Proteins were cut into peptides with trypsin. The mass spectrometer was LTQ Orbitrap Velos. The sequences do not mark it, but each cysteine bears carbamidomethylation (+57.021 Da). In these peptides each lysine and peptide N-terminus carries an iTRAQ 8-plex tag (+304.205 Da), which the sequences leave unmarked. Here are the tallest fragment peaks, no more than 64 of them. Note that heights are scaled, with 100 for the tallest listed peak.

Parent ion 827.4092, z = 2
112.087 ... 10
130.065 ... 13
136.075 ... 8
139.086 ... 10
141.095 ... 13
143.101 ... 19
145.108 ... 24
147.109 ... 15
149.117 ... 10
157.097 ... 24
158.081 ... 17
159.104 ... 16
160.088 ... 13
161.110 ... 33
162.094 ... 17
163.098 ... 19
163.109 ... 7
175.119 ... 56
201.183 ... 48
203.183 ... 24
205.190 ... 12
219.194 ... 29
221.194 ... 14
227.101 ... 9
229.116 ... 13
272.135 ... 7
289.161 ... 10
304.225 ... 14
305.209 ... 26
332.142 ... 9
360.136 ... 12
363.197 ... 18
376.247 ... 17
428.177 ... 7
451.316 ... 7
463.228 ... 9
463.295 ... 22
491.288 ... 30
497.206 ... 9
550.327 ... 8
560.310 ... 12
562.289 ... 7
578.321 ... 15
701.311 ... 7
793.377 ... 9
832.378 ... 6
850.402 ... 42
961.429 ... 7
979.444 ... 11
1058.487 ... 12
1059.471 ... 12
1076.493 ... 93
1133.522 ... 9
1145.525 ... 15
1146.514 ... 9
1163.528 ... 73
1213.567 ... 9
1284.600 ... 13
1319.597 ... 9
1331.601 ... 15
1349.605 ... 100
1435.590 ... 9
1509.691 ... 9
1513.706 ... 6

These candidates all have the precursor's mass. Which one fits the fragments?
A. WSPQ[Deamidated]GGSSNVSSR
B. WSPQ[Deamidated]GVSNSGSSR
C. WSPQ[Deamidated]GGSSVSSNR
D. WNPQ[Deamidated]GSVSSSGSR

Candidate C, WSPQ[Deamidated]GGSSVSSNR.

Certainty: very strong, 98%
Labelled peaks: Imm-R-NH3 112.087, y(1) 175.119, y(2)-NH3 272.135, y(2) 289.161, intact tag 305.209, internal PQ[Deamidated]GGS 428.177, y(4) 463.228, a(1) 463.295, b(1) 491.288, a(2) 550.327, b(2)-H2O 560.310, y(5) 562.289, b(2) 578.321, y(8) 793.377, y(9)-H2O 832.378, y(9) 850.402, y(10)-H2O 961.429, y(10) 979.444, y(11)-H2O 1058.487, y(11)-NH3 1059.471, y(11) 1076.493, y(12)-H2O 1145.525, y(12)-NH3 1146.514, y(12) 1163.528